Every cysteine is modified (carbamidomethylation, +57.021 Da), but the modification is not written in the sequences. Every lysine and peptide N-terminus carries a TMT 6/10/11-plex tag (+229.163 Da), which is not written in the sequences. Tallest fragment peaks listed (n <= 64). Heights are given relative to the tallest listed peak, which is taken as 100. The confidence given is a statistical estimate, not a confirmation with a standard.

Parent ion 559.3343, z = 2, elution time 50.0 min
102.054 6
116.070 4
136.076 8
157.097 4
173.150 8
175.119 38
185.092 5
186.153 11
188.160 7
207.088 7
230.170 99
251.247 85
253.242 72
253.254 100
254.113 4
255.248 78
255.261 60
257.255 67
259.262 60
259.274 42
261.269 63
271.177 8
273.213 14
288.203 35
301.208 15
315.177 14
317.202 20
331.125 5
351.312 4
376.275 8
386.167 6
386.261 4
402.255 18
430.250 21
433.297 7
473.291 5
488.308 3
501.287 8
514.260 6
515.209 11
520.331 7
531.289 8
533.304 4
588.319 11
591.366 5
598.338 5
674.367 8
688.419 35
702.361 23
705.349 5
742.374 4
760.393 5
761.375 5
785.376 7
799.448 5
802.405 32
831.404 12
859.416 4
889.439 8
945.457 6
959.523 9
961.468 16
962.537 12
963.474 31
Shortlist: {"AEPASGK": "90%"}
Mods: only the fixed ones | Precursor mass error: -0.4 ppm | Bond coverage: 6 of 6 | Organism: Mytilus galloprovincialis | Observed mass: 1116.654 Da
Peak identities: imm(E) = 102.054, whole tag = 230.170, a1 = 273.213, b1 = 301.208, y1 = 376.275, a2 = 402.255, b2 = 430.250, y2 = 433.297, y3 = 520.331, y4 = 591.366, b4 = 598.338, y5 = 688.419, y6-H2O = 799.448
Another precursor seems to contribute: SPSSNELR (2+, m/z 559.80): y1 = 175.119, y2 = 288.203, b3 = 501.287, y4 = 531.289, b4 = 588.319, b5 = 702.361, y6 = 705.349, y7 = 802.405, b6 = 831.404

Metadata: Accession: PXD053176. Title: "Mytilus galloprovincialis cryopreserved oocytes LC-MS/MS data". Origin (species): Mytilus galloprovincialis. Recorded for this sample: material: oocytes; multiplexed conditions: seawater control, DMSO 1.5 M, ethylene glycol 1.5 M, each cryoprotectant with flash freezing or monitored slow freezing; fraction: 2. The protein sample was treated with trypsin for digestion. Instrument | LTQ Orbitrap Elite.